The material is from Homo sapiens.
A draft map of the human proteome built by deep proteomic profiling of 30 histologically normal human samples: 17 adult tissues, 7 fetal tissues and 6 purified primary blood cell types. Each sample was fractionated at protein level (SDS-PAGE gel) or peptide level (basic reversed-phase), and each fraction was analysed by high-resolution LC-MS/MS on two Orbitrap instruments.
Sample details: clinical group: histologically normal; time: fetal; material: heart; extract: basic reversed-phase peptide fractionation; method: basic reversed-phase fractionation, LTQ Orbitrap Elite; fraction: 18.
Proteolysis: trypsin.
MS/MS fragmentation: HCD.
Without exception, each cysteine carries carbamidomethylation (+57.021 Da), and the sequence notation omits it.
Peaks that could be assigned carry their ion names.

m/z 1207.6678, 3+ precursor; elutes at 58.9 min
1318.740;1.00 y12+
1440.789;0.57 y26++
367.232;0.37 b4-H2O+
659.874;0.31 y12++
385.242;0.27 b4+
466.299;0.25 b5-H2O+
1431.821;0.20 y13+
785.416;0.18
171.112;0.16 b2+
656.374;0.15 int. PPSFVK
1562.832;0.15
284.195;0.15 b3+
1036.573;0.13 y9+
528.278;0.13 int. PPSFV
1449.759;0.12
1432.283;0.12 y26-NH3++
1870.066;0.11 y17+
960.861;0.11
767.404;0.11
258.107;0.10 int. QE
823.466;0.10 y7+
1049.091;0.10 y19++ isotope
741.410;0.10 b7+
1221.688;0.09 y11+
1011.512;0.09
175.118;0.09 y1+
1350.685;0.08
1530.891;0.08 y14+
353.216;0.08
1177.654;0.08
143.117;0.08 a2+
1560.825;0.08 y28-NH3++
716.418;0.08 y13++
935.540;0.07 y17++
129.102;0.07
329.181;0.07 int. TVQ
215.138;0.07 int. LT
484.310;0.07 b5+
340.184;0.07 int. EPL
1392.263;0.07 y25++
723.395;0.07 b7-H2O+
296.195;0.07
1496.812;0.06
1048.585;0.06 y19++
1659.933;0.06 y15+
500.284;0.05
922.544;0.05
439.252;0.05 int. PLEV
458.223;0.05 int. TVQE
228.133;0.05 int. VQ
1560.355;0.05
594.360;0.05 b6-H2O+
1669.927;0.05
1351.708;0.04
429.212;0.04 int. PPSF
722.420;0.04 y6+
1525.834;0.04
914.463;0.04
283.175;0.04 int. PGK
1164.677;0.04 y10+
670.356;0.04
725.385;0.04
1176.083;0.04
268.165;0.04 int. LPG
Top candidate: AVLTVQEPPSFVKEPEPLEVLPGKNVTFTSVIR (prob. 99%)
PTMs: none
Chemical formula: C167H270N40O49
Mass error: -1.4 ppm
Cleavages seen: 18 of 32
Observed mass: 3619.982 Da
Order not shown by the fragments: A1-V2, Q6-E7, P9-E14, P15-E16, P17-L18, N25-V26, F28-I32